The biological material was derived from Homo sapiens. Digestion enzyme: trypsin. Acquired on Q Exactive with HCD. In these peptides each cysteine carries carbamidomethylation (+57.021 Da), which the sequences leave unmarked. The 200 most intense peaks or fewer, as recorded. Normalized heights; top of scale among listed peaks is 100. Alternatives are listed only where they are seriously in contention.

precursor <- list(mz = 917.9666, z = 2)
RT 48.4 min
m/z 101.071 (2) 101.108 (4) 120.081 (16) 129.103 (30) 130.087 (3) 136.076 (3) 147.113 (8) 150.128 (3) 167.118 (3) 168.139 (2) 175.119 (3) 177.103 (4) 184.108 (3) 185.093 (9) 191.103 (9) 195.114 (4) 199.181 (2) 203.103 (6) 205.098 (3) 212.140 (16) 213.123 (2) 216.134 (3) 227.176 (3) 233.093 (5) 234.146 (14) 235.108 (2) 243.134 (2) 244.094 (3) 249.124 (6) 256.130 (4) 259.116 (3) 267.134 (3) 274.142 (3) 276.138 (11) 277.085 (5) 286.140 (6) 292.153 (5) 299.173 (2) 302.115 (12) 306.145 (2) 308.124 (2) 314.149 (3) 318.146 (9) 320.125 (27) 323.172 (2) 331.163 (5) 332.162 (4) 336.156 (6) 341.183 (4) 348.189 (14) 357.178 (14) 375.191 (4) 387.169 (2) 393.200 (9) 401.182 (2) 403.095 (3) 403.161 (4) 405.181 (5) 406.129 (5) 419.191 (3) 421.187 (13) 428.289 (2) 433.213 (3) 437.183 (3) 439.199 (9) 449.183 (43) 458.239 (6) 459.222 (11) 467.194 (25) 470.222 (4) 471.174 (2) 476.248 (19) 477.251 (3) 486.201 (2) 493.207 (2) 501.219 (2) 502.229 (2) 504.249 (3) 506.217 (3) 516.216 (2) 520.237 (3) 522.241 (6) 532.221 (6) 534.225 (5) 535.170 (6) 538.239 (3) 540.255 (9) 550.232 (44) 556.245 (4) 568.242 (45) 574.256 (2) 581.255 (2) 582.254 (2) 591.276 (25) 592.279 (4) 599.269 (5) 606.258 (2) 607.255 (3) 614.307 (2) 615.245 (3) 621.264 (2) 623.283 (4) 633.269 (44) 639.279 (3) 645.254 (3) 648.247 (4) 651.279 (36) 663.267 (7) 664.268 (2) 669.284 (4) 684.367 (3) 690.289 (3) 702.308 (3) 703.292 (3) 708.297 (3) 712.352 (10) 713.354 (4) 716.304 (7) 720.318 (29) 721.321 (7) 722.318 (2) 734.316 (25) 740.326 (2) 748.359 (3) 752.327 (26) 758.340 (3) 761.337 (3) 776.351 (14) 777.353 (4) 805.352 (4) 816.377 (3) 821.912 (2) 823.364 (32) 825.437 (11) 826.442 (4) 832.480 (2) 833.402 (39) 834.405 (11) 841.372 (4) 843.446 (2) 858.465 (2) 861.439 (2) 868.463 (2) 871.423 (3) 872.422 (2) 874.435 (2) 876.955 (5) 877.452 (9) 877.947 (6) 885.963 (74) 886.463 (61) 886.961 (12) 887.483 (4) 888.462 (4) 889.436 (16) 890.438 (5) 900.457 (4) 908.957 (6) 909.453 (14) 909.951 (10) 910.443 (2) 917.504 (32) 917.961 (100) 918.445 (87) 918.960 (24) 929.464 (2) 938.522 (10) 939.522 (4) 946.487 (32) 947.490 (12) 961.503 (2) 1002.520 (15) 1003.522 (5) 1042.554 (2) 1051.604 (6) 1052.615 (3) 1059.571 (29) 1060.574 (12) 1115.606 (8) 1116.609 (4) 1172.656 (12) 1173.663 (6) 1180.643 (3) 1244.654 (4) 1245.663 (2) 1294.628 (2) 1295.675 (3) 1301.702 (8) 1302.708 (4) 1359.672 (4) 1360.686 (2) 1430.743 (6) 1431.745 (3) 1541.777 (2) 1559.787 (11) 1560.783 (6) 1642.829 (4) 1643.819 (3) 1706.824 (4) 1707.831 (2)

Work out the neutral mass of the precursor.
1833.919 Da, calculated as (m/z − 1.00728) × 2.

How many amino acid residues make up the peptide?
Residues: 15.

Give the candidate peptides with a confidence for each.
  KM(ox)EEEILLLEDQNSK - 99%

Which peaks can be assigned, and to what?
y1 147.113 | y2 234.146 | y3 348.189 | y4 476.248 | y5 591.276 | y6 720.318 | y7 833.402 | y8 946.487 | y9 1059.571 | y10 1172.656 | y11 1301.702 | y12 1430.743 | y13 1559.787 | y14 1706.824 | b2 276.138 | b3 405.181 | b4 534.225 | b5 663.267 | b6 776.351 | b7 889.436 | b8 1002.520 | b9 1115.606 | b10 1244.654 | b11 1359.672 | y1-H2O 129.103 | y1-NH3 130.087 | y2-H2O 216.134 | y3-NH3 331.163 | y4-H2O 458.239 | y4-NH3 459.222 | y6-H2O 702.308 | y6-NH3 703.292 | y7-NH3 816.377 | y8-NH3 929.464 | y9-NH3 1042.554 | y13-H2O 1541.777 | y14-CH4SO 1642.829 | b2-CH4SO 212.140 | b3-CH4SO 341.183 | b3-H2O 387.169 | b4-H2O 516.216 | b5-CH4SO 599.269 | b5-H2O 645.254 | b6-CH4SO 712.352 | b6-H2O 758.340 | b7-CH4SO 825.437 | b7-H2O 871.423 | b8-CH4SO 938.522 | b9-CH4SO 1051.604 | b10-CH4SO 1180.643 | b11-CH4SO 1295.675 | a1 101.108 | a6 748.359 | a7 861.439 | prec-CH4SO++ 885.963 | prec-H2O++ 908.957 | prec-NH3++ 909.453 | prec++ 917.961 | internal M(ox)EE 406.129 | internal EEEI 501.219 | internal M(ox)EEE 535.170 | Imm-Q 101.071 | y4 isotope 477.251 | y5 isotope 592.279 | b5 isotope 664.268 | b6-CH4SO isotope 713.354 | y6 isotope 721.321 | y6 2nd isotope 722.318 | b6 isotope 777.353 | b7-CH4SO isotope 826.442 | y7 isotope 834.405 | b7-H2O isotope 872.422 | prec-CH4SO++ isotope 886.463 | prec-CH4SO++ 2nd isotope 886.961 | b7 isotope 890.438 | prec-NH3++ isotope 909.951 | b8-CH4SO isotope 939.522 | y8 isotope 947.490 | b8 isotope 1003.522 | b9-CH4SO isotope 1052.615 | y9 isotope 1060.574 | b9 isotope 1116.609 | y10 isotope 1173.663 | b10 isotope 1245.663 | y11 isotope 1302.708 | b11 isotope 1360.686 | y12 isotope 1431.745 | y13 isotope 1560.783 | y14-CH4SO isotope 1643.819 | y14 isotope 1707.831

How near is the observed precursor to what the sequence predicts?
Expected m/z 917.9588; deviation +8.5 ppm.